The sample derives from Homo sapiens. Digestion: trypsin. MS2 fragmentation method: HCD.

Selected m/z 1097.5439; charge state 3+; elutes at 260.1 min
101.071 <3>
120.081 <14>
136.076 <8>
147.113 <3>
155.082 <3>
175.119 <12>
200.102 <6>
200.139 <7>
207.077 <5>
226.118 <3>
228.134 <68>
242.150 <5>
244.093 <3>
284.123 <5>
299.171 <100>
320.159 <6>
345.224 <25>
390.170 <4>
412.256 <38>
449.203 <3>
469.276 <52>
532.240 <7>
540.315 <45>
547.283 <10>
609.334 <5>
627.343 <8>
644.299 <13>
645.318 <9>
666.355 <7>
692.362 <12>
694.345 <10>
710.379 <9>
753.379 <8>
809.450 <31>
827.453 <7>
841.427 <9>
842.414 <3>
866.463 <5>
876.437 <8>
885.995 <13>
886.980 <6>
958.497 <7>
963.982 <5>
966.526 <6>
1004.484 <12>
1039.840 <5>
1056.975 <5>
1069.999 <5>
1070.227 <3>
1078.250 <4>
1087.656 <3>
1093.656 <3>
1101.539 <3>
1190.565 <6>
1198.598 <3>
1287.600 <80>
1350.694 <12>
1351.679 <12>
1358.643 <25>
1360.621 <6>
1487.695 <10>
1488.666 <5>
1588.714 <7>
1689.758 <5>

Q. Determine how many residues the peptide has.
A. A total of 32 residues.

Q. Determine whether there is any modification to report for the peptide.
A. Yes; carbamylation on the N-terminus.

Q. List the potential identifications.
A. {"(+43.01)-ALALGASTVMMGSLLAATTEAPGEYFFSDGIR": "99%"}

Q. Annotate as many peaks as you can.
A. [(120.081, "Imm-F"), (136.076, "Imm-Y"), (155.082, "PG internal"), (175.119, "y1"), (200.139, "a2"), (226.118, "APG internal"), (228.134, "b2"), (242.150, "ALG internal"), (284.123, "PGE internal"), (299.171, "b3"), (345.224, "y3"), (412.256, "b4"), (469.276, "b5"), (540.315, "b6"), (547.283, "y5"), (609.334, "b7-H2O"), (627.343, "b7"), (644.299, "y11(2+)"), (694.345, "y6"), (710.379, "b8-H2O"), (809.450, "b9-H2O"), (827.453, "b9"), (841.427, "y7"), (958.497, "b10"), (963.982, "y18-H2O(2+)"), (1004.484, "y8"), (1101.539, "y21(2+)"), (1190.565, "y10"), (1287.600, "y11"), (1358.643, "y12"), (1487.695, "y13"), (1588.714, "y14"), (1689.758, "y15")]

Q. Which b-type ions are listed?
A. b2, b3, b4, b5, b6, b7, b9 and b10.

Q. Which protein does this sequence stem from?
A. Inosine-5'-monophosphate dehydrogenase 2 (IMPDH2, P12268), residues 376 to 407.